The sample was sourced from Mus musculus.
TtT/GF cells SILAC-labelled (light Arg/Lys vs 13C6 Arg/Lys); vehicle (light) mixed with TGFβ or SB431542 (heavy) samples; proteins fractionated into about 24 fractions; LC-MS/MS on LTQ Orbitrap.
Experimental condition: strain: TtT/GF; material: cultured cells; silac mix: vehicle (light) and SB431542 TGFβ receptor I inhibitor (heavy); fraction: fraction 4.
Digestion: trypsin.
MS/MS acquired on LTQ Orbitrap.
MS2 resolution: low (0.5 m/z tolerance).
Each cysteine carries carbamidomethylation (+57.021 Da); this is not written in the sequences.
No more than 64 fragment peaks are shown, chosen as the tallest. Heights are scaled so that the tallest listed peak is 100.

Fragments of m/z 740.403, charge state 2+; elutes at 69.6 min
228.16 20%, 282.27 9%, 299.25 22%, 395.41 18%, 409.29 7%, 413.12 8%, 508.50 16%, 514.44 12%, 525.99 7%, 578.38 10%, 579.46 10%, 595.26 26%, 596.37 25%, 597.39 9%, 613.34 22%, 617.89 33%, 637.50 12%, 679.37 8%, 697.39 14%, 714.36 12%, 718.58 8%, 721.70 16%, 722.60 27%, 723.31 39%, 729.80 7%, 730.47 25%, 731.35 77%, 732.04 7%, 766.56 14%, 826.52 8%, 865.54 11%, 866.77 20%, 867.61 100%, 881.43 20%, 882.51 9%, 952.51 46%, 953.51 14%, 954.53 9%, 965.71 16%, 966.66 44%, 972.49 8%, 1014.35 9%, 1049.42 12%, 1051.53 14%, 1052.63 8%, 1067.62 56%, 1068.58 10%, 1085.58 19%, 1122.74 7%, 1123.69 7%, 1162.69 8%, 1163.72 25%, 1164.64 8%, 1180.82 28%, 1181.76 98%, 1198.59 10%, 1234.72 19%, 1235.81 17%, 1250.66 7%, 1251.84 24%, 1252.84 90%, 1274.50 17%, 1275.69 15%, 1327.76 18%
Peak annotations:
867.61 y7
1181.76 y10
1252.84 y11
731.35 p-H2O 2+
1067.62 y9
966.66 y8
617.89 y11-H2O 2+
1180.82 b11-H2O
595.26 b6-H2O
1163.72 y10-H2O
299.25 b3
613.34 b6
228.16 b2
1234.72 y11-H2O
1085.58 b10
1327.76 b12
395.41 y3
1235.81 y11-H2O M+1
508.50 y4
766.56 y6
697.39 b7-NH3
514.44 b5
637.50 y5
714.36 b7
1198.59 b11
282.27 y2 or b3-NH3
1164.64 y10-H2O M+1
413.12 b4
826.52 b8-NH3
972.49 b9
Putative IDs:
#1 NLANTVTEEILEK[Label:13C(6)]	99%
PTMs: a heavy SILAC label on K13; Intensity explained: 64%; Backbone bonds with an ion: 11 of 12; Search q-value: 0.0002; Protein match: Heterogeneous nuclear ribonucleoprotein Q (Syncrip, Q7TMK9); Location: 344-356; Observed mass: 1478.791 Da; Order taken from the database: N1-L2